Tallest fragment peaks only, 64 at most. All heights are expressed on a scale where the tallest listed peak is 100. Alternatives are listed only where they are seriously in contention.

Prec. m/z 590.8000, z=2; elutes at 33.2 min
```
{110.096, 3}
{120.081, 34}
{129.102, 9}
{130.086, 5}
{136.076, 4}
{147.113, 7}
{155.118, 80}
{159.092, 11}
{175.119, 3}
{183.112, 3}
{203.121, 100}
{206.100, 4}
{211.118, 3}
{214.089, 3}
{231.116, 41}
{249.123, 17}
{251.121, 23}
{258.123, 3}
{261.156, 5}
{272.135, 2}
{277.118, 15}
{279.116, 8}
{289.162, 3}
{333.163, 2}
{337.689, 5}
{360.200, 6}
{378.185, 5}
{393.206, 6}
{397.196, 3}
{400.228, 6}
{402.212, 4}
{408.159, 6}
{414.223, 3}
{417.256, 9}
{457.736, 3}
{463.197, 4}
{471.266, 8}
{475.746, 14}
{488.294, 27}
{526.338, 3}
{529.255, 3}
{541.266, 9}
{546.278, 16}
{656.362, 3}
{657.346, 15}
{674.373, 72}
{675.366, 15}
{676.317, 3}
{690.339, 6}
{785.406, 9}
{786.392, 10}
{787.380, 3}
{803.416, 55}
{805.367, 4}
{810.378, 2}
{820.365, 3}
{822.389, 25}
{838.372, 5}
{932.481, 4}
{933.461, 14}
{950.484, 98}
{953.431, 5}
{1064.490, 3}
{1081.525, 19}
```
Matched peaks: 147.113 = y1, 261.156 = y2, 417.256 = y3, 488.294 = y4, 674.373 = y5, 337.689 = y5^2, 803.416 = y6, 402.212 = y6^2, 950.484 = y7, 475.746 = y7^2, 1081.525 = y8, 541.266 = y8^2, 231.116 = b2, 378.185 = b3, 129.102 = y1-H2O, 130.086 = y1-NH3, 400.228 = y3-NH3, 471.266 = y4-NH3, 657.346 = y5-NH3, 785.406 = y6-H2O, 786.392 = y6-NH3, 393.206 = y6-H2O^2, 932.481 = y7-H2O, 933.461 = y7-NH3, 1064.490 = y8-NH3, 203.121 = a2, 249.123 = internal FE-CO, 251.121 = internal MF-CO, 258.123 = internal WA, 277.118 = internal FE, 279.116 = internal MF, 408.159 = internal MFE, 414.223 = internal WAR, 463.197 = internal FEW, 120.081 = immonium F, 159.092 = immonium W
Proposed sequence: VMFEWARNK
Certainty: 99%
Chemical formula: C54H81N15O13S; Theoretical neutral mass: 1179.5859 Da; Share of listed intensity explained: 76%; Residues whose order the peaks leave open: none

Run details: Experimental condition: run type: standard. Fragmentation | HCD. Sample: chemically synthesised peptides.